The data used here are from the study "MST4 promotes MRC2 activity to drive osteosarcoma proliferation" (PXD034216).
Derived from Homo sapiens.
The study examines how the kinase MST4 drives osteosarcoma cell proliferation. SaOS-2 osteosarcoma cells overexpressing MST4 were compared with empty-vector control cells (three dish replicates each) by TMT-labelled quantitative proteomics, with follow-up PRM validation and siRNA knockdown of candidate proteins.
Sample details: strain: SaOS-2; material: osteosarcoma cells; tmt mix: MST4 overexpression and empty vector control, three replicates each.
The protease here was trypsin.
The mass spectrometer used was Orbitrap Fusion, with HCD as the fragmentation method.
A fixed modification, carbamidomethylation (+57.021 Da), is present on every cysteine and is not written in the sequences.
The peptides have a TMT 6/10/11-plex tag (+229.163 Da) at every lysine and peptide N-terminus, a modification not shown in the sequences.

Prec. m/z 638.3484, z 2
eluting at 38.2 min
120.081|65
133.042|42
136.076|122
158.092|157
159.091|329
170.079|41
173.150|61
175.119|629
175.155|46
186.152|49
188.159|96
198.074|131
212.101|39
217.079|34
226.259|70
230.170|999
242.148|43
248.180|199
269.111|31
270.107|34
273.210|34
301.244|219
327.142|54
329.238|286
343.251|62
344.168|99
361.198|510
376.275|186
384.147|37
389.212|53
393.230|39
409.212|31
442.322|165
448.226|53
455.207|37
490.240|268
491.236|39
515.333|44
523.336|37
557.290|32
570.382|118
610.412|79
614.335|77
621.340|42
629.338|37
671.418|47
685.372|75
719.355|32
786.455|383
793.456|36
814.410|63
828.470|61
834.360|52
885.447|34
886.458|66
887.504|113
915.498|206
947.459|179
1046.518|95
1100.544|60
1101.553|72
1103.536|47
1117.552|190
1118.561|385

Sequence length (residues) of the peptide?
8 amino acid residues.

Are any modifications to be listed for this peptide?
No, none to report.

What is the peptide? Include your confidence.
1. VIQTDEWR	99%

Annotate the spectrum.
{"175.119": "y1", "361.198": "y2", "490.240": "y3", "947.459": "y7", "329.238": "b1", "442.322": "b2", "570.382": "b3", "786.455": "b5", "915.498": "b6", "158.092": "y1-NH3", "344.168": "y2-NH3", "301.244": "a1", "887.504": "a6", "629.338": "parent-H2O 2+", "217.079": "internal TD", "242.148": "internal IQ", "159.091": "imm(W)", "230.170": "cleaved tag"}

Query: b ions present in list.
b1, b2, b3, b5 and b6.

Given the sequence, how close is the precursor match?
The error is 0.0 ppm relative to the theoretical m/z of 638.3484.